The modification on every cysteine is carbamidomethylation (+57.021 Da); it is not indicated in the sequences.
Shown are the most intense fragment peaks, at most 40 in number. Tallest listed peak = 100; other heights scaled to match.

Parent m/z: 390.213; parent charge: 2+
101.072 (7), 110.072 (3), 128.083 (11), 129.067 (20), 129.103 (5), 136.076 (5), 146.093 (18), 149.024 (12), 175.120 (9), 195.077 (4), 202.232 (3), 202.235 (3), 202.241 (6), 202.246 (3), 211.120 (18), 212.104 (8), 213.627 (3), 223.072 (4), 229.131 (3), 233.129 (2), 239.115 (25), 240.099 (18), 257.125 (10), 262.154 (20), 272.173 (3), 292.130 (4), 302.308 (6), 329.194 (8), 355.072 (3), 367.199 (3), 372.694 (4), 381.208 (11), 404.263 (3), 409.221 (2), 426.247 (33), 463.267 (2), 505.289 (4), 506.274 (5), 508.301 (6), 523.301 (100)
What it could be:
- QQPPGPR (confidence 99%)
PTMs: none
Molecular formula: C33H54N12O10
Calculated monoisotopic mass: 778.4086 Da
Cleavages seen: 5 of 6
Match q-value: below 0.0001
Protein: Y-box binding protein 2 (YBX2, A0A3Q1LU70)
Protein positions: 339-345
Protein's organism: Bos taurus
Assignments:
- 175.120: y1
- 272.173: y2
- 329.194: y3
- 426.247: y4
- 213.627: y4++
- 523.301: y5
- 262.154: y5++
- 257.125: b2
- 409.221: y4-NH3
- 506.274: y5-NH3
- 239.115: b2-H2O
- 240.099: b2-NH3
- 101.072: a1
- 229.131: a2
- 381.208: p-H2O++

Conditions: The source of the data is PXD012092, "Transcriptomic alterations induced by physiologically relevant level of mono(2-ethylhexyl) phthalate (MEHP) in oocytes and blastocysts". The biological material was derived from Bos taurus. The study tests whether a physiologically relevant residual level of MEHP (20 nM) during in vitro maturation of bovine oocytes alters the oocytes and the blastocysts derived from them. The oocytes were matured with or without MEHP for 22 h, and a feasibility proteomic comparison was made on pools of 200 mature oocytes per group (control and MEHP). Pooled oocytes lysed in 8 M urea, reduced, alkylated, trypsin digested, desalted on Oasis HLB; nanoAcquity UPLC with a T3 HSS C18 column and a 155 min gradient; Q Exactive HF, DDA Top20. Sample details: material: in vitro matured oocytes (pool of 200). For digestion, trypsin was used.